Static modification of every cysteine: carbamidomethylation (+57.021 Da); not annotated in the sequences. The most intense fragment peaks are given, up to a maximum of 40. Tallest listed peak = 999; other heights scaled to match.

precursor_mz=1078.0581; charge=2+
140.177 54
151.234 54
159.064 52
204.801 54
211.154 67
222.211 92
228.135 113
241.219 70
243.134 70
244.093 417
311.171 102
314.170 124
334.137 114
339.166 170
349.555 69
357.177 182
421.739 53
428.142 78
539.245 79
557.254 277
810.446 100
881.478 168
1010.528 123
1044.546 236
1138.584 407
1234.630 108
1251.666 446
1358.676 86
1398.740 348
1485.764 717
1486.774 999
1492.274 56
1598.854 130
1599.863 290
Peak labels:
- 1486.774: y13 13C
- 1485.764: y13
- 1251.666: y11
- 244.093: b2
- 1138.584: y10
- 1398.740: y12
- 557.254: b5
- 357.177: b3
- 339.166: b3-H2O
- 881.478: y8
- 1598.854: y14
- 314.170: internal-LEA
- 1010.528: y9
- 228.135: internal-NL
- 1234.630: y11-NH3
- 810.446: y7
- 539.245: b5-H2O
- 243.134: internal-LE
Rank 1: ENLEAISFLQEATATAYRK (0.99)
Mods: none | Calculated mass: 2154.0957 Da | Precursor mass error: +2.8 ppm | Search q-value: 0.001 | Observed mass: 2154.102 Da

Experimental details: Proteins were cut into peptides with trypsin. The mass spectrometer was Q Exactive.